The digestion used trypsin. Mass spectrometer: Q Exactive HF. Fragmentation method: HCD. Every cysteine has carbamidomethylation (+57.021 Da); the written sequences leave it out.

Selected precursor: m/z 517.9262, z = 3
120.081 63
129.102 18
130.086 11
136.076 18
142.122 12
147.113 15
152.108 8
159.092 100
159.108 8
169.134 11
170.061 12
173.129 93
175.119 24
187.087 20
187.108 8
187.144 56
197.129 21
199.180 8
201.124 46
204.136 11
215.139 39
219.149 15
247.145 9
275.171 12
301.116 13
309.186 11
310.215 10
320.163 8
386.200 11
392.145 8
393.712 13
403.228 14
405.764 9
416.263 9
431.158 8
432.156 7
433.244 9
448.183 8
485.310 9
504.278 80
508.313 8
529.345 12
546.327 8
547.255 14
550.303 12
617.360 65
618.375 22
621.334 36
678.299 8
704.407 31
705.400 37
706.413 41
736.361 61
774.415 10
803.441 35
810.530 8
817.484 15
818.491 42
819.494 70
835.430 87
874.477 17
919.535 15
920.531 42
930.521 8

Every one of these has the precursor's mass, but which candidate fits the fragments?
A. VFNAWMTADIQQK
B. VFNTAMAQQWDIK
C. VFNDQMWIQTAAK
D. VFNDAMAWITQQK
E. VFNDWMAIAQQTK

D
In terms of matched b and y ions, the counts are 5 for A, 2 for B, 2 for C, 11 for D and 3 for E.

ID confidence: 0.99
Identified fragments:
* 147.11 = y(1) +K
* 275.17 = y(2) +Q
* 403.23 = y(3) +Q
* 504.28 = y(4) +T
* 617.36 = y(5) +I
* 309.19 = y(5)++
* 803.44 = y(6) +W
* 874.48 = y(7) +A
* 247.15 = b(2) +VF
* 547.26 = b(5) +NDA
* 678.30 = b(6) +M
* 129.10 = y(1)-H2O
* 130.09 = y(1)-NH3
* 386.20 = y(3)-NH3
* 393.71 = y(6)-NH3++
* 219.15 = a(2)
* 301.12 = int(NDA)
* 432.16 = int(NDAM)
* 448.18 = int(FNDA)
* 120.08 = Imm-F
* 159.09 = Imm-W